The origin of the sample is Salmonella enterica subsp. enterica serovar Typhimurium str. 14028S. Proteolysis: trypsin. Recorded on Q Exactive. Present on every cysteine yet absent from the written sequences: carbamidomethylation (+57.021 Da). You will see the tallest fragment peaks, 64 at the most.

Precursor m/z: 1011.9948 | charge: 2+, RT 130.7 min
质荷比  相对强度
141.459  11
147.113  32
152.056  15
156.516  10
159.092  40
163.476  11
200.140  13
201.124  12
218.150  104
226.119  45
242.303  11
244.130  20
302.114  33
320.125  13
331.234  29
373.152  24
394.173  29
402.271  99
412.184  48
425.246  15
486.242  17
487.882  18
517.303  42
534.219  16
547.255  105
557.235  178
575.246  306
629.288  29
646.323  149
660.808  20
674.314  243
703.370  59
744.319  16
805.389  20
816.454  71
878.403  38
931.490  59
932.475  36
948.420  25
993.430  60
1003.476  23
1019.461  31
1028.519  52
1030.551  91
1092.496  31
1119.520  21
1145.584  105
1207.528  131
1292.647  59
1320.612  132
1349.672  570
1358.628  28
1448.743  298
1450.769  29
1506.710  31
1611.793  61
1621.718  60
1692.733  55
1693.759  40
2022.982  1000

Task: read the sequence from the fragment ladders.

The precursor m/z of 1011.9948 at charge 2+ translates to a neutral mass of 2021.975 Da.

y series, read from the C-terminus, starting from water plus a proton (19.018):
y1 147.113: +128.095 = K
y2 218.150: +71.037 = A
y3 331.234: +113.084 = L/I
y4 402.271: +71.037 = A
y5 517.303: +115.032 = D
y6 703.370: +186.067 = W
y7 816.454: +113.084 = L/I
y8 931.490: +115.036 = D
y9 1030.551: +99.061 = V
y10 1145.584: +115.033 = D
y11 1292.647: +147.063 = F
y12 1349.672: +57.025 = G
y13 1448.743: +99.071 = V
y14 1611.793: +163.050 = Y
From the last y ion up to MH+: 411.19 = an unassigned stretch

b ladder from the N-terminus, baseline proton = 1.007:
b? 412.184: +411.177 = an unassigned stretch
b? 575.246: +163.062 = Y
b? 674.314: +99.068 = V
b? 878.403: +204.089 = a gap that could be F + G
b? 993.430: +115.027 = D
b? 1092.496: +99.066 = V
b? 1207.528: +115.032 = D
b? 1320.612: +113.084 = L/I
b? 1621.718: +301.106 = a gap that could be D + W

Result: [411.177 Da]YVGFDVDLWDALAK, incomplete where a mass is shown. L stands for leucine or isoleucine, which have the same mass.

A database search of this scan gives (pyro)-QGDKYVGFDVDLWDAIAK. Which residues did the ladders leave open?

- (pyro)-QGDK: calculated 411.175, observed 411.177
Peptide mass: 2021.973 Da (calculated).

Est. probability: 99%
Annotation: precursor at 2022.982; y(12) at 1349.672; b(5) at 575.246; y(13) at 1448.743; b(6) at 674.314; b(5)-H2O at 557.235; a(6) at 646.323; b(12) at 1320.612; b(11) at 1207.528; a(5) at 547.255; y(10) at 1145.584; y(2) at 218.150; y(4) at 402.271; y(9) at 1030.551; y(7) at 816.454; y(14) at 1611.793; b(14) at 1621.718; b(9) at 993.430; y(6) at 703.370; y(8) at 931.490; y(11) at 1292.647; b(4) at 412.184; y(5) at 517.303; immonium W at 159.092; b(8) at 878.403; int(WD) at 302.114; y(1) at 147.113; b(10) at 1092.496; y(3) at 331.234; b(4)-H2O at 394.173; int(WDA) at 373.152; precursor-NH3^2+ at 1003.476; b(12)^2+ at 660.808; int(DK) at 244.130; y(2)-H2O at 200.140; int(GFD) at 320.125; y(2)-NH3 at 201.124